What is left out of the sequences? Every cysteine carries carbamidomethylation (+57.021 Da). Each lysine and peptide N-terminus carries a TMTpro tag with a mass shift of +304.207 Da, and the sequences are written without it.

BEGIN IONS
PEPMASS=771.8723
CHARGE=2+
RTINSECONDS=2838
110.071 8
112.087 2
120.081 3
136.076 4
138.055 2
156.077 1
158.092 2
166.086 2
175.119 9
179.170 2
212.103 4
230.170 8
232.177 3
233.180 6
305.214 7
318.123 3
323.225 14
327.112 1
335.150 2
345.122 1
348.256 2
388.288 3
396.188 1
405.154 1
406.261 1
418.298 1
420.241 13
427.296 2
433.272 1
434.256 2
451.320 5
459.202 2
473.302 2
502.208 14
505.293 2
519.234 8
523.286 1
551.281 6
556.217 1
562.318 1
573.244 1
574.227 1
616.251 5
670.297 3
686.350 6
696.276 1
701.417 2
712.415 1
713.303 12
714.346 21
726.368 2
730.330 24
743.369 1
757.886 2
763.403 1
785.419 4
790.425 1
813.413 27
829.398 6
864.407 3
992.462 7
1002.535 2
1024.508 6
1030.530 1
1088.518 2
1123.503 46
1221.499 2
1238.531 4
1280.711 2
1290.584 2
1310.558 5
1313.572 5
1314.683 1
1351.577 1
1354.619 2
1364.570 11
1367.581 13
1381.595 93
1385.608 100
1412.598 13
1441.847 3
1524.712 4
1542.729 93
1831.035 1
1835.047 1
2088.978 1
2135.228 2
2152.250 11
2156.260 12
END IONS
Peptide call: DMYVPNPSCR [99%]
Modifications: only the fixed ones
Elemental formula: C59[13C]7H104N16[15N]2O20S2
Monoisotopic mass: 1541.7291 Da
Bonds covered: 7 of 9
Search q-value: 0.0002
Neutral mass: 1541.730 Da
Fragment ions:
y1: 175.12
y2: 335.15
y4: 519.23
y6: 730.33
y7: 829.40
y8: 992.46
y9: 1123.50
b1: 420.24
b2: 551.28
b3: 714.35
b4: 813.41
b6: 1024.51
y1-NH3: 158.09
y2-NH3: 318.12
y3-NH3: 405.15
y4-NH3: 502.21
y5-NH3: 616.25
y6-NH3: 713.30
a2: 523.29
a3: 686.35
a4: 785.42
prec: 1542.73
int(PSC-H2O): 327.11
int(PSC): 345.12
int(PNPS): 396.19
int(PNPSC): 556.22
imm. R-NH3: 112.09
imm. Y: 136.08
whole tag: 305.21

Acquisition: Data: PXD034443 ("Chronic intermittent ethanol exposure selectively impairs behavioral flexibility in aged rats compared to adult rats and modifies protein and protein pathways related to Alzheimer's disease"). The sample was prepared from Rattus norvegicus. Proteins were proteolysed with trypsin. Instrument for these spectra: Q Exactive HF.